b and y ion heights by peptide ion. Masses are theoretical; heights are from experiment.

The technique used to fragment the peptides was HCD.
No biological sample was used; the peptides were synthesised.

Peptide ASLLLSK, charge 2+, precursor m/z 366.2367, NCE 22
```text
(147.113,5) [y1]
(159.076,34) [b2]
(230.660,1) [y4 2+]
(234.145,20) [y2]
(272.160,6) [b3]
(287.202,12) [y5 2+]
(330.718,5) [y6 2+]
(347.229,33) [y3]
(385.245,4) [b4]
(460.313,61) [y4]
(498.329,1) [b5]
(573.397,100) [y5]
(585.361,1) [b6]
(660.429,63) [y6]
```

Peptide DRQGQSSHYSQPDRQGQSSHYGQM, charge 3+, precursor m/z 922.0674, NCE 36
```text
(272.135,17) [b2]
(278.117,11) [y2]
(335.138,14) [y3]
(448.702,70) [b8 2+]
(498.202,23) [y4]
(530.234,37) [b9 2+]
(573.750,68) [b10 2+]
(635.261,37) [y5]
(637.779,57) [b11 2+]
(639.786,18) [y11 2+]
(672.306,21) [b6]
(686.305,12) [b12 2+]
(743.819,14) [b13 2+]
(745.826,14) [y13 2+]
(759.338,34) [b7]
(809.325,20) [y7]
(821.869,14) [b14 2+]
(896.397,31) [b8]
(914.409,23) [b16 2+]
(978.439,33) [b17 2+]
(1021.955,25) [b18 2+]
(1065.471,100) [b19 2+]
(1134.000,67) [b20 2+]
(1244.043,22) [b22 2+]
```

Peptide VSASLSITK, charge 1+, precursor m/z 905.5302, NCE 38
```text
(147.113,31) [y1]
(187.108,43) [b2]
(248.160,100) [y2]
(258.145,14) [b3]
(345.177,39) [b4]
(361.245,21) [y3]
(448.277,43) [y4]
(458.261,7) [b5]
(545.293,6) [b6]
(561.361,8) [y5]
(648.393,8) [y6]
(806.462,7) [y8]
```

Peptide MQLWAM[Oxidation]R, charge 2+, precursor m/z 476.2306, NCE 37
```text
(175.119,89) [y1]
(260.106,100) [b2]
(322.154,11) [y2]
(373.190,13) [b3]
(393.191,43) [y3]
(579.271,47) [y4]
(692.355,48) [y5]
(820.413,8) [y6]
```

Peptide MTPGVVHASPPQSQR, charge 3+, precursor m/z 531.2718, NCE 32
```text
(175.119,9) [y1]
(233.095,44) [b2]
(308.164,8) [y5 2+]
(356.690,51) [y6 2+]
(390.210,9) [y3]
(400.206,2) [y7 2+]
(504.254,20) [y9 2+]
(518.268,5) [y4]
(553.789,10) [y10 2+]
(585.307,1) [b6]
(603.323,3) [y11 2+]
(615.321,26) [y5]
(631.834,16) [y12 2+]
(680.360,100) [y13 2+]
(712.374,49) [y6]
(722.365,2) [b7]
(730.884,9) [y14 2+]
(799.406,34) [y7]
(870.443,29) [y8]
(880.435,1) [b9]
(1007.502,19) [y9]
(1106.570,3) [y10]
```

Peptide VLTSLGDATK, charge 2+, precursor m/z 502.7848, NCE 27
```text
(147.113,2) [y1]
(213.160,32) [b2]
(248.160,2) [y2]
(302.669,1) [y6 2+]
(314.207,5) [b3]
(319.198,4) [y3]
(346.185,1) [y7 2+]
(396.709,4) [y8 2+]
(401.239,1) [b4]
(434.225,1) [y4]
(453.251,1) [y9 2+]
(491.246,14) [y5]
(514.324,1) [b5]
(604.330,10) [y6]
(691.362,22) [y7]
(757.409,1) [b8]
(792.410,100) [y8]
(858.457,1) [b9]
(905.494,10) [y9]
```

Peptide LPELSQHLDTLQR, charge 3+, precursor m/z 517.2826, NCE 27
```text
(175.119,2) [y1]
(211.144,8) [b2]
(303.178,1) [y2]
(340.187,5) [b3]
(373.214,2) [y6 2+]
(403.214,14) [b7 2+]
(416.262,2) [y3]
(441.743,6) [y7 2+]
(453.271,1) [b4]
(459.756,2) [b8 2+]
(505.773,1) [y8 2+]
(549.289,16) [y9 2+]
(567.793,1) [b10 2+]
(605.831,31) [y10 2+]
(632.336,21) [y5]
(668.361,1) [b6]
(670.352,53) [y11 2+]
(718.878,100) [y12 2+]
(745.420,11) [y6]
(805.420,4) [b7]
(882.479,4) [y7]
(1010.538,1) [y8]
(1097.570,2) [y9]
(1210.654,1) [y10]
```

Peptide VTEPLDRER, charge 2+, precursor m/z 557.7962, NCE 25
```text
(175.119,29) [y1]
(201.123,8) [b2]
(304.162,4) [y2]
(330.166,4) [b3]
(393.217,100) [y6 2+]
(457.738,15) [y7 2+]
(460.263,51) [y3]
(508.262,15) [y8 2+]
(655.330,25) [b6]
(785.426,9) [y6]
(811.431,2) [b7]
(914.469,3) [y7]
(940.473,20) [b8]
```

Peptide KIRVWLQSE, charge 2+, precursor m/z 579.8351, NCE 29
```text
(148.060,37) [y1]
(235.092,100) [y2]
(242.186,2) [b2]
(342.221,5) [b5 2+]
(363.151,19) [y3]
(398.287,12) [b3]
(398.763,28) [b6 2+]
(462.793,75) [b7 2+]
(476.235,6) [y4]
(497.356,7) [b4]
(506.309,41) [b8 2+]
(662.314,2) [y5]
(683.435,24) [b5]
(761.383,1) [y6]
(796.519,42) [b6]
(917.484,10) [y7]
(924.578,46) [b7]
(1011.610,3) [b8]
(1030.568,8) [y8]
```

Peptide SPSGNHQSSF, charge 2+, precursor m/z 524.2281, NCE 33
```text
(166.086,87) [y1]
(185.092,75) [b2]
(253.118,55) [y2]
(272.124,11) [b3]
(340.150,7) [y3]
(354.657,39) [b7 2+]
(398.173,35) [b8 2+]
(432.186,5) [y8 2+]
(441.689,7) [b9 2+]
(443.188,4) [b5]
(468.209,9) [y4]
(480.712,93) [y9 2+]
(580.247,22) [b6]
(605.268,18) [y5]
(708.306,24) [b7]
(719.311,5) [y6]
(776.332,22) [y7]
(795.338,25) [b8]
(863.364,100) [y8]
(882.370,15) [b9]
(960.417,11) [y9]
```

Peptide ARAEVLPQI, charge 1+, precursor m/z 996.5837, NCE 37
```text
(228.146,27) [b2]
(357.213,100) [y3]
(428.225,96) [b4]
(527.294,47) [b5]
(640.378,41) [b6]
```